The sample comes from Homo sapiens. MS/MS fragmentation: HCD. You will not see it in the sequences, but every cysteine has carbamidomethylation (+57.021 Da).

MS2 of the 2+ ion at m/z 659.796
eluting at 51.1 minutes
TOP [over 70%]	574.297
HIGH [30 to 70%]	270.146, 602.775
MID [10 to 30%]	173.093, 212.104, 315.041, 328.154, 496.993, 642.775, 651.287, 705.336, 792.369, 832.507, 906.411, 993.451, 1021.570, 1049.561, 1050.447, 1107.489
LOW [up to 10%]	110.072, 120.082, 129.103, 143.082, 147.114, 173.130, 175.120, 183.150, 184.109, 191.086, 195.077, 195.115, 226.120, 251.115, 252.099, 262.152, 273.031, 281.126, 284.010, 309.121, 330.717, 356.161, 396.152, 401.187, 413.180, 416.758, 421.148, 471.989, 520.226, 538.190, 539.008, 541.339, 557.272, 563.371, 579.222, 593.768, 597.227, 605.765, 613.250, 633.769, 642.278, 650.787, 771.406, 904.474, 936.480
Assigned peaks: y1 = 175.120, a2 = 184.109, b2-NH3 = 195.077, b2 = 212.104, b3-H2O = 251.115, b3-NH3 = 252.099, y2 = 262.152, b4-NH3 = 309.121, b5-NH3 = 396.152, b5 = 413.180, y5-NH3 = 557.272, y5 = 574.297, y12-H2O 2+ = 593.768, b7-NH3 = 597.227, y12 2+ = 602.775, parent-H2O 2+ = 650.787, parent-NH3 2+ = 651.287, y6 = 705.336, y7 = 792.369, y8 = 906.411, y9 = 993.451, y11 = 1107.489
ID: NPGGSNSMPSQSR 99%
Share of listed intensity explained: 53%; Bond coverage: 9 of 12; Species: Homo sapiens; Residues the ladder does not order: P9-Q11